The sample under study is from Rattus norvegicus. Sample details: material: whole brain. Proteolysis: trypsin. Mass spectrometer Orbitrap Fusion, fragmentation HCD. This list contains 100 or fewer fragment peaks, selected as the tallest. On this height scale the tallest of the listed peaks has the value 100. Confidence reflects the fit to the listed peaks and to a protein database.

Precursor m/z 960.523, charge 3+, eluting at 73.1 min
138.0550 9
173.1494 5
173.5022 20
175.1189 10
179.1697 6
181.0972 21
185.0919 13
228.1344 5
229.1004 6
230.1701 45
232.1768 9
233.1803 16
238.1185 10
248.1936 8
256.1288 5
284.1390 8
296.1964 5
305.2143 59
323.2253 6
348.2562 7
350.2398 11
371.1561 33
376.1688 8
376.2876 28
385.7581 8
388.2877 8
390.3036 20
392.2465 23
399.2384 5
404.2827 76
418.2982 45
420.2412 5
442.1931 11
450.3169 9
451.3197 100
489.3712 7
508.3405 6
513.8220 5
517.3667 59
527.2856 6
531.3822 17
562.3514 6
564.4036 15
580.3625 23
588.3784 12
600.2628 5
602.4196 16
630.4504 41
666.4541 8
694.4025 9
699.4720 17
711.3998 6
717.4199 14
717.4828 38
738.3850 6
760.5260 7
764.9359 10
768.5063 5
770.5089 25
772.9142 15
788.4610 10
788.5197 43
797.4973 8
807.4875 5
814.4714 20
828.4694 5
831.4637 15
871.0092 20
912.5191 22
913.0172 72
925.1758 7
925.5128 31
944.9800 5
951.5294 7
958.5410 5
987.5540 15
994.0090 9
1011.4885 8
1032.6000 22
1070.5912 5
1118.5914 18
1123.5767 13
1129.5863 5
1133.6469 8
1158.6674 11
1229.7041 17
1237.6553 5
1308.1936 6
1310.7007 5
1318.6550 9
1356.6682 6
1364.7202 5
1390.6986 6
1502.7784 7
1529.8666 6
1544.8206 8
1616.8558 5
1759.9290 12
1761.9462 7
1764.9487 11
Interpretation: (+304.21)-VIISAPSTDVPMFVMGVNHEK(+304.21) (0.99)
Molecular formula: C117[13C]14H213N27[15N]4O36S2 | Share of listed intensity explained: 41% | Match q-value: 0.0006 | Protein: glyceraldehyde-3-phosphate dehydrogenase (phosphorylating) (AABR07028748.1, F1M269) | Residues: 39-59 | Protein's organism: Rattus norvegicus
Peak identities: 451.3197 -> y1, 580.3625 -> y2, 717.4199 -> y3, 831.4637 -> y4, 987.5540 -> y6, 1118.5914 -> y7, 1364.7202 -> y9, 404.2827 -> b1, 517.3667 -> b2, 630.4504 -> b3, 717.4828 -> b4, 788.5197 -> b5, 562.3514 -> y2-H2O, 912.5191 -> y5-H2O, 699.4720 -> b4-H2O, 770.5089 -> b5-H2O, 376.2876 -> a1, 489.3712 -> a2, 760.5260 -> a5, 238.1185 -> internal SAP-H2O, 256.1288 -> internal SAP, 376.1688 -> internal PMF, 305.2143 -> cleaved tag